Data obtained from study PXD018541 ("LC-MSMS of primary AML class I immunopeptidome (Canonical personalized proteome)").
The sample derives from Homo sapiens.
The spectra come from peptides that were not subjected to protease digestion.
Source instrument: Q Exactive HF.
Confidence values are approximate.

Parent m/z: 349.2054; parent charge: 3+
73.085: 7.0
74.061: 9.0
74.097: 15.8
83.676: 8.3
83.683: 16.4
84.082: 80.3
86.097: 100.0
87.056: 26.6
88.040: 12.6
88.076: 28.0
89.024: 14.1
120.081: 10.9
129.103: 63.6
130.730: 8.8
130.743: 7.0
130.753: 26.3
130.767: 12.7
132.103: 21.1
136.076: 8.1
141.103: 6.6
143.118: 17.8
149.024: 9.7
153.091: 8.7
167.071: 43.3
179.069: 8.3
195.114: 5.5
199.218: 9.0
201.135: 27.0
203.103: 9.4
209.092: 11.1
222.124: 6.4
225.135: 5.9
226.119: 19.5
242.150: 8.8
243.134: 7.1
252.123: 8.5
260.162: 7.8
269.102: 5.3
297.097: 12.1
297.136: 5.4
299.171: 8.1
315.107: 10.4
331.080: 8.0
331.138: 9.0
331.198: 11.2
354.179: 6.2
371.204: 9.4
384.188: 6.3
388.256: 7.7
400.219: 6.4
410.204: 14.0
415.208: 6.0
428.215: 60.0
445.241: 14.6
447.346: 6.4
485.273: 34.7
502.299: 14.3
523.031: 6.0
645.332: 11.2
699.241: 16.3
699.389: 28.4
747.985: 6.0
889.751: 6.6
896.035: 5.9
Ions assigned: 74.061 imm. T, 84.082 imm. K-NH3, 86.097 imm. L/I, 87.056 imm. N, 132.103 y1, 242.150 y2-H2O, 243.134 y2-NH3, 260.162 y2, 331.198 b3, 371.204 int. NKQ, 388.256 y3, 400.219 y7-NH3++, 428.215 b4-NH3, 445.241 b4, 485.273 y4-NH3, 502.299 y4
Top candidate: KTTNVNKQL
Reliability: 99%
Calculated monoisotopic mass: 1044.5928 Da; Bond coverage: 6 of 8